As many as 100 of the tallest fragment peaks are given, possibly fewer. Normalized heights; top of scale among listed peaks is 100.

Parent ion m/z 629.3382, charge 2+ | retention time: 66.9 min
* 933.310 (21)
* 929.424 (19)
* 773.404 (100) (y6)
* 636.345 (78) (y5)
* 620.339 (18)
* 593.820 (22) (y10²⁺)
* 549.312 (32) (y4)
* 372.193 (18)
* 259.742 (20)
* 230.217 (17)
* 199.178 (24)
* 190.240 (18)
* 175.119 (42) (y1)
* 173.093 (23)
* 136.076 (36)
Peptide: ASVNLHSFQVR (99%)
Modified residues: none; Calculated mass: 1256.6626 Da; Mass error: -0.6 ppm; Share of listed intensity explained: 56%; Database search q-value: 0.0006; Protein: Proto-oncogene vav (Vav1, P27870); Residues: 445-455; Taxon: Mus musculus; Order not fixed by the main ion series: S2-L5, F8-V10

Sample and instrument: The sample originates from Mus musculus. The enzyme used for digestion was trypsin. Spectra were acquired by HCD fragmentation; the instrument was Orbitrap Exploris 480.